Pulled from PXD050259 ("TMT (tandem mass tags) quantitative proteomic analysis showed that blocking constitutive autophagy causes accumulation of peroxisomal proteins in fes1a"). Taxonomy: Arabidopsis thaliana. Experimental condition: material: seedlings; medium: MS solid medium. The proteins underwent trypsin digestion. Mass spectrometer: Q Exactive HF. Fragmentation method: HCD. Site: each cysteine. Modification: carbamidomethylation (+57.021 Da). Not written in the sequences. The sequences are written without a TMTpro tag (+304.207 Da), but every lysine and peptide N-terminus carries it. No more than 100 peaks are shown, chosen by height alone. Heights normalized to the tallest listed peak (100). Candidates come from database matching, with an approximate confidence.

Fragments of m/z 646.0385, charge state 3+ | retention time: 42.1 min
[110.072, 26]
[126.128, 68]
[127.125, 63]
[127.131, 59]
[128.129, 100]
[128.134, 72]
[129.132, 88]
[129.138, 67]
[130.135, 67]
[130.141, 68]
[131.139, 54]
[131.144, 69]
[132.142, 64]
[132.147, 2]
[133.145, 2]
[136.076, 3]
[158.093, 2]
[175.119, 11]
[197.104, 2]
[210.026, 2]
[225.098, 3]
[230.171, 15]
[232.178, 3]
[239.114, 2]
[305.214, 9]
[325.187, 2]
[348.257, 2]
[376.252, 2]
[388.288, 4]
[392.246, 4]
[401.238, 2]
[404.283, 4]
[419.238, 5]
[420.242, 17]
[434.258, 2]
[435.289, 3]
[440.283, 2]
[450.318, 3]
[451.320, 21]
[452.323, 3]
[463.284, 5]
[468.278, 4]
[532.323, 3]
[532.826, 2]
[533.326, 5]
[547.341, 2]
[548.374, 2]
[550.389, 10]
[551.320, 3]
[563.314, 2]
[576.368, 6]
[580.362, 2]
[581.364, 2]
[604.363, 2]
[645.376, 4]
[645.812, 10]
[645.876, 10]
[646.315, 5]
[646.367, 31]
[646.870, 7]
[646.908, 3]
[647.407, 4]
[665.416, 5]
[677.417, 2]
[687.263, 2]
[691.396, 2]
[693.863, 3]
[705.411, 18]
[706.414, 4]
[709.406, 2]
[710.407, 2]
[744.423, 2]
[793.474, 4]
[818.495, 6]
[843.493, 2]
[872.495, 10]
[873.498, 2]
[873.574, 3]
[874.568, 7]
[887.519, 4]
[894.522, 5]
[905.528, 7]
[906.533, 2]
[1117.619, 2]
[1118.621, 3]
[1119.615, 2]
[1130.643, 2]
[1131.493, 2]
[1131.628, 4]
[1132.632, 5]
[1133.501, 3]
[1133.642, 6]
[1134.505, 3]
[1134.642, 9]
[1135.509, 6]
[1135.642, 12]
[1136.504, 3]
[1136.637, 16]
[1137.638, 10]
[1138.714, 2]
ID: SALEISHTQDVK
Estimated probability: 0.99
Mods: only the fixed ones | Calculated monoisotopic mass: 1935.0922 Da | Intensity explained: 77% | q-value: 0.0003 | Measured neutral mass: 1935.094 Da | Residues whose order the peaks leave open: none
Assignments: 128.129: tag reporter, 129.132: tag reporter, 128.134: tag reporter, 131.144: tag reporter, 126.128: tag reporter, 130.141: tag reporter, 130.135: tag reporter, 129.138: tag reporter, 132.142: tag reporter, 127.125: tag reporter, 127.131: tag reporter, 131.139: tag reporter, 110.072: imm(H), 451.320: y1, 705.411: b4, 550.389: y2, 305.214: intact tag, 905.528: b6, 576.368: b3, 818.495: b5, 463.284: b2, 665.416: y3, 894.522: y5, 887.519: b6-18, 706.414: b4 iso1, 647.407: y3-18, 392.246: b1, 793.474: y4, 452.323: y1 iso1, 435.289: a2, 1118.621: y7, 693.863: b10(2+), 1119.615: y7 iso1, 548.374: a3, 906.533: b6 iso1, 132.147: tag reporter, 133.145: tag reporter, 677.417: a4, 563.314: b8-18(2+)